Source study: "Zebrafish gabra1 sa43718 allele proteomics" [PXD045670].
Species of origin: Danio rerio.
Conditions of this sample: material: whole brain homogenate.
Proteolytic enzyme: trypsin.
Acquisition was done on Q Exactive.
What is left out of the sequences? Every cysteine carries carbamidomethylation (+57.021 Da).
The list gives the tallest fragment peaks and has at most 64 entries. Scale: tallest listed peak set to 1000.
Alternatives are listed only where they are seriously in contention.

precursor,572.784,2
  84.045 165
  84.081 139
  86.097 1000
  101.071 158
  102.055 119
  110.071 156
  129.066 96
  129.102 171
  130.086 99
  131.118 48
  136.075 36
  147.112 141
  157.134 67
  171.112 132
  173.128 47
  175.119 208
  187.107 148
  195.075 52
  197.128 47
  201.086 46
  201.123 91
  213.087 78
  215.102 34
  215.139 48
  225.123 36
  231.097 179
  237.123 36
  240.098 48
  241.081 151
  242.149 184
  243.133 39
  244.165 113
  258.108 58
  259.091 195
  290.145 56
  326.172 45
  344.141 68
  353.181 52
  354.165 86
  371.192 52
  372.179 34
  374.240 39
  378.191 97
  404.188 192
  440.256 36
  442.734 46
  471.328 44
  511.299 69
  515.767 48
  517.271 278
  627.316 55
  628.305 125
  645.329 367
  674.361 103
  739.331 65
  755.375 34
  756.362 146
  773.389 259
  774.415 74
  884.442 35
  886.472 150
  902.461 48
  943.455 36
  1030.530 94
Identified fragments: 84.045 (immonium E-H2O) | 86.097 (immonium L/I) | 101.071 (immonium Q) | 102.055 (a1) | 175.119 (y1) | 215.139 (int(EL-CO)) | 225.123 (int(EL-H2O)) | 231.097 (a2) | 241.081 (b2-H2O) | 243.133 (int(EL)) | 259.091 (b2) | 290.145 (y2) | 354.165 (b3-H2O) | 372.179 (b3) | 378.191 (y6-H2O^2) | 404.188 (y3) | 517.271 (y4) | 627.316 (y5-H2O) | 645.329 (y5) | 755.375 (y6-H2O) | 756.362 (y6-NH3) | 773.389 (y6) | 886.472 (y7)
Rank 1: EELQQLNDR (prob. 0.99)
PTMs: none; Elemental formula: C46H77N15O19; Calculated monoisotopic mass: 1143.5520 Da; Matched intensity: 56%; Species: Danio rerio; Observed mass: 1143.553 Da; Order taken from the database: none
Probably mixed in: IGAEVYHNLK/2 at m/z 572.31, with 147.112 (y1) | 171.112 (b2) | 242.149 (b3) | 371.192 (b4) | 374.240 (y3) | 511.299 (y4) | 674.361 (y5) | 1030.530 (y9)